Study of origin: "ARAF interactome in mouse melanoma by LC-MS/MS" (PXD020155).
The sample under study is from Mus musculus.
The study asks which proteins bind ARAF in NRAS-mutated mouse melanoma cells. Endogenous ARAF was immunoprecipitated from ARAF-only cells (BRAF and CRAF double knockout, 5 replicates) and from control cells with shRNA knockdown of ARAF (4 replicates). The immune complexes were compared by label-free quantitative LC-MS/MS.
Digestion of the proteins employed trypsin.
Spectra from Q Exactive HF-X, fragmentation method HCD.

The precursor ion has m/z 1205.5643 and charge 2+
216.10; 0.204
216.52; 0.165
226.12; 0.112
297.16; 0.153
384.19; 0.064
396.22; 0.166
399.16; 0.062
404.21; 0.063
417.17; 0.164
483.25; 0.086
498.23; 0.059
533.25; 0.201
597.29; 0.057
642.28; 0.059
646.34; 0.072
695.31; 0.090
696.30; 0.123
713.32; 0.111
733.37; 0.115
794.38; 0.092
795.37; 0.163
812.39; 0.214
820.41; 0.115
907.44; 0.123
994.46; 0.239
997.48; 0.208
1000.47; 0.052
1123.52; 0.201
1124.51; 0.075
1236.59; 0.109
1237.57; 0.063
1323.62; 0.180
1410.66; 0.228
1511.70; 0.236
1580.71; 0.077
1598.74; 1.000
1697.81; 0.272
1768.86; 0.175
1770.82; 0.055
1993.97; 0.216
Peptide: SQNSPQAVSTSSLESSSSIEQEK
How sure: high
Runners-up: none in contention
Calculated mass: 2409.1143 Da
Precursor mass error: -0.1 ppm
Explained intensity: 92%
Bond coverage: 17 of 22
Peak identities:
m/z 216.10: b2
m/z 226.12: int. PQ
m/z 297.16: int. PQA
m/z 384.19: int. SPQA
m/z 396.22: int. PQAV
m/z 399.16: b4-H2O
m/z 404.21: y3
m/z 417.17: b4
m/z 483.25: int. PQAVS
m/z 533.25: y4
m/z 642.28: b6
m/z 646.34: y5
m/z 695.31: b7-H2O
m/z 696.30: b7-NH3
m/z 713.32: b7
m/z 733.37: y6
m/z 794.38: b8-H2O
m/z 795.37: b8-NH3
m/z 812.39: b8
m/z 820.41: y7
m/z 907.44: y8
m/z 994.46: y9
m/z 997.48: y19++
m/z 1000.47: b10
m/z 1123.52: y10
m/z 1236.59: y11
m/z 1323.62: y12
m/z 1410.66: y13
m/z 1511.70: y14
m/z 1580.71: y15-H2O
m/z 1598.74: y15
m/z 1697.81: y16
m/z 1768.86: y17
m/z 1993.97: y19